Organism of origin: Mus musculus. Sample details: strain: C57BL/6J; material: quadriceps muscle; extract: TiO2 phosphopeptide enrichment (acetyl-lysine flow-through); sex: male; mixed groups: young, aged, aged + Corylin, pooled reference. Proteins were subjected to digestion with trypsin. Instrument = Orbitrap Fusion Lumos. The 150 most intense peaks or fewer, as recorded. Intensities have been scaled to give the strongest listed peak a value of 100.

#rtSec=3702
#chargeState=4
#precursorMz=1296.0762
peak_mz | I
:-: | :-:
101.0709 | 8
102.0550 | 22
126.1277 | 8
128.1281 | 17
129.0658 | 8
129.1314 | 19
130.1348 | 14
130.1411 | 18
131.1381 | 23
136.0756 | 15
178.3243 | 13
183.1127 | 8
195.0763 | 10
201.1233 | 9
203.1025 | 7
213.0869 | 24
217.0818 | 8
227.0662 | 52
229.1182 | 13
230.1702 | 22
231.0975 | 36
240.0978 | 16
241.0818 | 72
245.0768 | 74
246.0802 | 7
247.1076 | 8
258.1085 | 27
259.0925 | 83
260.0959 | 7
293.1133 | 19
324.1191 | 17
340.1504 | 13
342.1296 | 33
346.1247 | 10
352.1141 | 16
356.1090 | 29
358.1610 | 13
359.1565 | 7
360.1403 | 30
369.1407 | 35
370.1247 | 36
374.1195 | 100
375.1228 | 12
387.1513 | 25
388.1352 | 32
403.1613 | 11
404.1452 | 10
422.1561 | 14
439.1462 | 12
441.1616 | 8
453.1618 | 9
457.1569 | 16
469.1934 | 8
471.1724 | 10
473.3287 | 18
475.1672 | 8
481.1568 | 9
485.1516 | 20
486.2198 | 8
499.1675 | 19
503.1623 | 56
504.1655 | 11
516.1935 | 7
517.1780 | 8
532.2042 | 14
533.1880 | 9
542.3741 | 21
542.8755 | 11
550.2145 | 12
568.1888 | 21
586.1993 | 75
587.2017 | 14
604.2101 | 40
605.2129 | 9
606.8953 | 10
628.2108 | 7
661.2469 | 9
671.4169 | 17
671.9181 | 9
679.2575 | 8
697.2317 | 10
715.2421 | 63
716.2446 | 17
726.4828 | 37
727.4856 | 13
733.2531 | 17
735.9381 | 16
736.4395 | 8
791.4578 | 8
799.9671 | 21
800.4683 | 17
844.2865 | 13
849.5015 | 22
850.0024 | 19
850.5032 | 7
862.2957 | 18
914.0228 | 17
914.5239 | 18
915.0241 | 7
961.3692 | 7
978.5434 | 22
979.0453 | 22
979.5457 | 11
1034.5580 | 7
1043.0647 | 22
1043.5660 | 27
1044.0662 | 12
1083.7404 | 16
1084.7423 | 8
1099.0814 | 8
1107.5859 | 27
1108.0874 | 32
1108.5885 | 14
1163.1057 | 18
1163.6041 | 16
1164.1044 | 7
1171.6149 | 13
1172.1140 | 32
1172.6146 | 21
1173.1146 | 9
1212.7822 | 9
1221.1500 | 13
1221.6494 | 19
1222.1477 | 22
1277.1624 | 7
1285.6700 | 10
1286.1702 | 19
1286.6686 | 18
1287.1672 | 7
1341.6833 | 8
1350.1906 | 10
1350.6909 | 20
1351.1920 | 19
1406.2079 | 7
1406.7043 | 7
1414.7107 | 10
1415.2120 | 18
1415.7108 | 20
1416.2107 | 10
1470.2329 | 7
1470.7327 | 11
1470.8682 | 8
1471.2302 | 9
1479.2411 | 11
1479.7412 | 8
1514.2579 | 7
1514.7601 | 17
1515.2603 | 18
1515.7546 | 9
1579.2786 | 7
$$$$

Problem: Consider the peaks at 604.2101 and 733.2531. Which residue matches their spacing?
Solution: A residue mass of 129.0426, that of glutamate (E), matches the observed gap of 129.0430.

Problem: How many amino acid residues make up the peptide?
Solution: Length: 38 residues.

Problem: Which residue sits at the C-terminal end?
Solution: That is lysine (K).

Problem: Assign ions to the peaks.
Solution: 101.0709 imm. Q, 102.0550 a1, 126.1277 reporter, 128.1281 reporter, 129.1314 reporter, 130.1348 reporter, 130.1411 reporter, 131.1381 reporter, 136.0756 imm. Y, 201.1233 internal VE-28, 203.1025 internal ET-28, 213.0869 internal ET-18, 217.0818 a2, 227.0662 b2-18, 229.1182 internal VE, 230.1702 intact tag, 231.0975 internal ET, 240.0978 internal EQ-18, 241.0818 internal EE-18, 245.0768 b2, 246.0802 b2 13C, 258.1085 internal EQ, 259.0925 internal EE, 260.0959 internal EE 13C, 293.1133 internal YE, 340.1504 internal VEE-18, 342.1296 internal EET-18, 346.1247 a3, 356.1090 b3-18, 358.1610 internal VEE, 359.1565 internal TEQ, 360.1403 internal EET, 369.1407 internal EEQ-18, 370.1247 internal EEE-18, 374.1195 b3, 375.1228 b3 13C, 387.1513 internal EEQ, 388.1352 internal EEE, 404.1452 internal YEE-18, 422.1561 internal YEE, 473.3287 y2, 475.1672 a4, 485.1516 b4-18, 486.2198 internal EQVE, 503.1623 b4, 504.1655 b4 13C, 516.1935 internal QEEE, 517.1780 internal EEEE, 542.3741 y5^2, 542.8755 y5^2 13C, 550.2145 internal EEQY, 586.1993 b5-18, 587.2017 b5-18 13C, 604.2101 b5, 605.2129 b5 13C, 606.8953 y6^2, 671.4169 y7^2, 671.9181 y7^2 13C, 715.2421 b6-18, 716.2446 b6-18 13C, 726.4828 y4, 727.4856 y4 13C, 733.2531 b6, 735.9381 y8^2, 736.4395 y8^2 13C, 791.4578 y9-17^2, 799.9671 y9^2, 800.4683 y9^2 13C, 844.2865 b7-17, 849.5015 y10^2, 850.0024 y10^2 13C, 850.5032 y10^2 13C2, 914.0228 y11^2, 914.5239 y11^2 13C, 915.0241 y11^2 13C2, 978.5434 y12^2, 979.0453 y12^2 13C, 979.5457 y12^2 13C2, 1034.5580 y13-17^2, 1043.0647 y13^2, 1043.5660 y13^2 13C, 1044.0662 y13^2 13C2, 1083.7404 y5, 1084.7423 y5 13C, 1099.0814 y14-17^2, 1107.5859 y14^2, 1108.0874 y14^2 13C, 1108.5885 y14^2 13C2, 1163.1057 y15-17^2, 1163.6041 y15-17^2 13C, 1164.1044 y15-17^2 13C2, 1171.6149 y15^2, 1172.1140 y15^2 13C, 1172.6146 y15^2 13C2, 1173.1146 y15^2 13C3, 1212.7822 y6, 1221.1500 y16^2, 1221.6494 y16^2 13C, 1222.1477 y16^2 13C2, 1277.1624 y17-17^2, 1285.6700 y17^2, 1286.1702 y17^2 13C, 1286.6686 y17^2 13C2, 1287.1672 y17^2 13C3, 1341.6833 y18-17^2, 1350.1906 y18^2, 1350.6909 y18^2 13C, 1351.1920 y18^2 13C2, 1406.2079 y19-17^2, 1406.7043 y19-17^2 13C, 1414.7107 y19^2, 1415.2120 y19^2 13C, 1415.7108 y19^2 13C2, 1416.2107 y19^2 13C3, 1470.2329 y20-17^2, 1470.7327 y20-17^2 13C, 1470.8682 y8, 1471.2302 y20-17^2 13C2, 1514.2579 y21^2, 1514.7601 y21^2 13C, 1515.2603 y21^2 13C2, 1515.7546 y21^2 13C3

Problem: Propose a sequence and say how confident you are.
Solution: [Acetyl]-SDEETEQVEEQYEEEEEAQEEEVQEEEEVQEEEK[TMT6plex]PRPK[TMT6plex]
Reliability: 90%

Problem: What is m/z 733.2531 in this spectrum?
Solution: The signal at m/z 733.2531 is annotated b6: the first 6 residues (SDEETE), charge 1+.

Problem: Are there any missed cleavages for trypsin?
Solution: No site was missed.